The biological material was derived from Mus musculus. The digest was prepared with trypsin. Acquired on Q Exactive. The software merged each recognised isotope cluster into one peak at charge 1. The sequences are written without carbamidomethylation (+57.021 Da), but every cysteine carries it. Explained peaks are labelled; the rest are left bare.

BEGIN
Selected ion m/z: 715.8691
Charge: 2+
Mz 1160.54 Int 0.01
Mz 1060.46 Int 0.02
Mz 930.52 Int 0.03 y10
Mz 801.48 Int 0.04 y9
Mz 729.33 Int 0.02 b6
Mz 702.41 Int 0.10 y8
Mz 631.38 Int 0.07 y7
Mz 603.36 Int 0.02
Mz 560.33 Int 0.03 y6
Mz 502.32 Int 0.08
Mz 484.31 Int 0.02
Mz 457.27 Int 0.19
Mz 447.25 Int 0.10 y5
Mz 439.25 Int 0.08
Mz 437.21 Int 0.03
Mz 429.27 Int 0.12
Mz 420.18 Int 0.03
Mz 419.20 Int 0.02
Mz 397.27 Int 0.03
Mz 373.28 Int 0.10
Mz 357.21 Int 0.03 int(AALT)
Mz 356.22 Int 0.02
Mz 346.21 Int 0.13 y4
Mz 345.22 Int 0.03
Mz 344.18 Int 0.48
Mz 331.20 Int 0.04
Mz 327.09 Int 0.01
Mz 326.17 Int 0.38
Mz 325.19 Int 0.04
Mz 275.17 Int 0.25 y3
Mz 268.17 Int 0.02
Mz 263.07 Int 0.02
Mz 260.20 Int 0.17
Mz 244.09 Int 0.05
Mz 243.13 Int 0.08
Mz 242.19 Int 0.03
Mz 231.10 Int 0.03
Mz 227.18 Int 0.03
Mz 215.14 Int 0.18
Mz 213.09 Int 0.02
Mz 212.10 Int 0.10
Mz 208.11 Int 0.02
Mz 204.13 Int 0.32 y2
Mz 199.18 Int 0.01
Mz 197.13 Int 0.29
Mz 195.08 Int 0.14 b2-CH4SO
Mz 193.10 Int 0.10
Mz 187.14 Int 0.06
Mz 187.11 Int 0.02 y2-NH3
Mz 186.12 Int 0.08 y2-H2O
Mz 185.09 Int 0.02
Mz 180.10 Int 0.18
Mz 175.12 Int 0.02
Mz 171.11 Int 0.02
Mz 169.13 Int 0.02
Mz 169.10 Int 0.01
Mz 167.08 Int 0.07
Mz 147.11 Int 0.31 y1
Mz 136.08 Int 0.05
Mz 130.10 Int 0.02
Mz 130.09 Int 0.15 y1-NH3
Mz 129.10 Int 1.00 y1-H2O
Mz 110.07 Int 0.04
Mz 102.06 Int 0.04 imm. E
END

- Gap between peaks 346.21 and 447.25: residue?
  The observed gap, 101.04, agrees with the residue mass of threonine (T), 101.05.

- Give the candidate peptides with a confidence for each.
  (-17.03)-QM(+15.99)KNEVAALTAAGK (confident)

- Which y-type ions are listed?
  y1, y2, y3, y4, y5, y6, y7, y8, y9 and y10.

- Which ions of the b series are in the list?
  b6.

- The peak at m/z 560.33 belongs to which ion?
  m/z 560.33 represents y6, namely the last 6 residues (LTAAGK), charge 1+.